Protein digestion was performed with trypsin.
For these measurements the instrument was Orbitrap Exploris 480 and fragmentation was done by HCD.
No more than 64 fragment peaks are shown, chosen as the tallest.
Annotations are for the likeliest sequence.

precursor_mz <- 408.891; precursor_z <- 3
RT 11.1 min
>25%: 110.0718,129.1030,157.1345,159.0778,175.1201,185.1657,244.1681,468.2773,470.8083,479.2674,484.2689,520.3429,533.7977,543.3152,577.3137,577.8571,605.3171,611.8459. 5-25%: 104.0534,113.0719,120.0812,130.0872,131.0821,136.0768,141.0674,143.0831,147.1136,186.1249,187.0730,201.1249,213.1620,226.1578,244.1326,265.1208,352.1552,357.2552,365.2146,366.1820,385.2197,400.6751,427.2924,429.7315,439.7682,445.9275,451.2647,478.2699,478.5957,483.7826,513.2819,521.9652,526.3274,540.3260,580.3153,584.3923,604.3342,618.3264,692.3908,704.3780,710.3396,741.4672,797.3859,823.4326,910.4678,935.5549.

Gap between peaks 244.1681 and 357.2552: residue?
A gap of 113.0871 fits leucine or isoleucine (L/I), residue mass 113.0841.

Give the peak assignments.
imm(M) (104.0534) | imm(H) (110.0718) | y1-18 (129.1030) | y1-17 (130.0872) | a2 (131.0821) | b2-18 (141.0674) | y1 (147.1136) | b2 (159.0778) | y2-18 (226.1578) | y2 (244.1681) | y3 (357.2552) | int LRD (385.2197) | y7^2 (439.7682) | y8^2 (468.2773) | y9^2 (533.7977) | y10^2 (577.3137) | y6 (741.4672) | y8 (935.5549)

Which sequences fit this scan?
ASMGHLRDLPK (prob. 99%)